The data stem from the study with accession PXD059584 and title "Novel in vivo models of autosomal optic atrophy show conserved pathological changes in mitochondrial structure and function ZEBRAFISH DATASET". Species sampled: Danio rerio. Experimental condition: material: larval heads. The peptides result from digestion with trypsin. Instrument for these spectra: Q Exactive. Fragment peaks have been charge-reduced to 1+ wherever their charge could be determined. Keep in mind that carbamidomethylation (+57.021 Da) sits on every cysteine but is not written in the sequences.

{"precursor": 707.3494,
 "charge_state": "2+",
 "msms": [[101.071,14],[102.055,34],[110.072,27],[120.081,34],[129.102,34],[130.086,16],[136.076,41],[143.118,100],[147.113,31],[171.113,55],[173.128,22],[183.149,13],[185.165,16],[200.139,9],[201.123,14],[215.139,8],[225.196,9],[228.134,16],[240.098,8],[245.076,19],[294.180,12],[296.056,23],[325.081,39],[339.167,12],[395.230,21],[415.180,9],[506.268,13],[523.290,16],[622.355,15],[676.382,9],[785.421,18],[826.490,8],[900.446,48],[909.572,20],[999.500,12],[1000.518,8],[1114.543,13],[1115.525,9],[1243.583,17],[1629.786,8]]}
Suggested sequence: GLEDVDYVQTFK
Chance of being right: 99%
Close rivals: n/a
Mods: none
Explained intensity: 70%
Cleavages seen: 10 of 11
Protein match: Serine/threonine-protein phosphatase 4 regulatory subunit 3 (smek1, Q5SP90)
Location: 614-625
Precursor neutral mass: 1412.684 Da
Residues the ladder does not order: G1-L2
What each peak is: 101.071 Q immonium; 102.055 E immonium; 120.081 F immonium; 129.102 y1-H2O; 130.086 y1-NH3; 136.076 Y immonium; 143.118 a2; 147.113 y1; 171.113 b2; 200.139 int VQ-CO; 228.134 int VQ; 245.076 int ED; 294.180 y2; 395.230 y3; 415.180 b4; 506.268 y4-NH3; 523.290 y4; 622.355 y5; 785.421 y6; 900.446 y7; 999.500 y8; 1114.543 y9; 1243.583 y10